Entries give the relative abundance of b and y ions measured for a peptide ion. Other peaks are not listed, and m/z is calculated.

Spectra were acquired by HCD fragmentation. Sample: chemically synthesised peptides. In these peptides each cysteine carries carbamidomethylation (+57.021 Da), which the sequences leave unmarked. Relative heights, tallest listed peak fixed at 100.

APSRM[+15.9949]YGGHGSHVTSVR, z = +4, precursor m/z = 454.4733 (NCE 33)
462.2671 100 y(4), 549.5987 30 y(15)³⁺, 561.3355 30 y(5), 361.2194 24 y(3), 581.9496 23 y(16)³⁺, 175.1190 17 y(1), 349.7008 16 y(6)²⁺, 842.4479 14 y(8)
421.7276 12 y(8)²⁺, 698.3944 12 y(6), 547.2785 11 y(11)²⁺, 490.2570 9 y(9)²⁺, 627.7753 7 b(12)²⁺, 785.4265 6 y(7), 518.7678 5 y(10)²⁺, 559.2458 5 b(11)²⁺
169.0972 4 b(2), 274.1874 4 y(2), 327.1738 4 y(9)³⁺, 393.2169 3 y(7)²⁺, 515.7298 3 b(10)²⁺, 628.8102 3 y(12)²⁺, 418.8526 2 b(12)³⁺, 520.5880 2 y(14)³⁺
702.3279 2 y(13)²⁺, 836.3719 2 b(8), 365.1881 1 y(11)³⁺

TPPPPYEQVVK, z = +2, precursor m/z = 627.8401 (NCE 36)
959.5197 100 y(8), 1056.5724 91 y(9), 480.2635 59 y(8)²⁺, 862.4669 56 y(7), 199.1077 39 b(2), 528.7899 25 y(9)²⁺, 147.1128 14 y(1), 431.7371 14 y(7)²⁺
296.1605 13 b(3), 246.1812 9 y(2), 602.3508 9 y(5), 765.4141 9 y(6), 473.3082 8 y(4), 577.3162 7 y(10)²⁺

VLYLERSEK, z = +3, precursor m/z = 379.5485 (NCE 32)
761.4152 100 y(6), 648.3311 72 y(5), 462.7429 51 y(7)²⁺, 519.2885 30 y(4), 381.2112 25 y(6)²⁺, 924.4785 25 y(7), 147.1128 21 y(1), 213.1598 13 b(2)
363.1874 6 y(3), 276.1554 2 y(2), 324.6692 2 y(5)²⁺

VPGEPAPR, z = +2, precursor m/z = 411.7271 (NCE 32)
362.1928 100 y(7)²⁺, 440.2616 98 y(4), 626.3256 71 y(6), 723.3784 26 y(7), 569.3042 12 y(5), 197.1284 6 b(2), 175.1190 5 y(1), 272.1717 5 y(2)
383.1925 5 b(4), 220.6344 4 y(4)²⁺, 343.2088 3 y(3), 254.1499 2 b(3), 551.2824 2 b(6)

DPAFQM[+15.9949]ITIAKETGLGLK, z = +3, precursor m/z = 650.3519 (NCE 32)
284.1241 100 b(3), 213.0870 77 b(2), 833.4658 77 y(15)²⁺, 916.5462 55 y(9), 868.9844 49 y(16)²⁺, 759.9316 43 y(14)²⁺, 695.9023 41 y(13)²⁺, 717.4141 40 y(7)
845.5091 30 y(8), 1130.6780 30 y(11), 588.3715 20 y(6), 147.1128 19 y(1), 1029.6302 19 y(10), 565.8426 16 y(11)²⁺, 317.2183 13 y(3), 431.1925 13 b(4)
458.7767 12 y(9)²⁺, 515.3188 11 y(10)²⁺, 622.3846 11 y(12)²⁺, 1243.7620 11 y(12), 487.3239 9 y(5), 706.2865 9 b(6), 423.2582 8 y(8)²⁺, 260.1969 7 y(2)
559.2511 6 b(5), 920.4182 3 b(8), 1390.7974 3 y(13), 430.3024 2 y(4)

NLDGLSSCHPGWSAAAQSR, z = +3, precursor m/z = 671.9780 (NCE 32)
893.8999 100 y(17)²⁺, 1030.5065 92 y(10), 836.3865 62 y(16)²⁺, 751.3337 56 y(14)²⁺, 228.1343 33 b(2), 690.3529 21 y(7), 707.8177 17 y(13)²⁺, 933.4537 14 y(9)
515.7569 11 y(10)²⁺, 532.2838 10 y(5), 584.2863 10 y(11)²⁺, 807.8757 10 y(15)²⁺, 175.1190 9 y(1), 400.1827 9 b(4), 603.3209 9 y(6), 664.3016 9 y(12)²⁺
343.1612 8 b(3), 461.2467 7 y(4), 876.4323 7 y(8), 1167.5654 7 y(11), 876.8915 5 b(17)²⁺, 262.1510 4 y(2), 390.2096 3 y(3), 513.2667 1 b(5)
950.4420 1 y(18)²⁺

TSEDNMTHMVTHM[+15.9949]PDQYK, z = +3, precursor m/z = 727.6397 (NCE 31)
650.3144 100 y(5), 189.0870 63 b(2), 932.3948 49 y(15)²⁺, 996.9161 42 y(16)²⁺, 1040.4321 31 y(17)²⁺, 147.1128 30 y(1), 752.3396 29 y(12)²⁺, 797.3498 16 y(6)
766.3024 15 b(13)²⁺, 438.2347 13 y(3), 518.2318 13 y(8)²⁺, 701.8157 12 y(11)²⁺, 934.4088 12 y(7), 310.1761 11 y(2), 467.7080 9 y(7)²⁺, 567.7661 9 y(9)²⁺

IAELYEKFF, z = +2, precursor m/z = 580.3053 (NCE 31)
185.1284 100 b(2), 314.1711 72 b(3), 733.3555 50 y(5), 441.2496 39 y(3), 975.4822 36 y(7), 1046.5193 32 y(8), 846.4396 28 y(6), 570.2922 27 y(4)
166.0863 25 y(1), 847.4560 16 b(7), 313.1547 13 y(2), 994.5244 11 b(8), 427.2551 10 b(4), 367.1814 8 y(5)²⁺, 719.3610 4 b(6), 423.7234 3 y(6)²⁺
590.3184 3 b(5)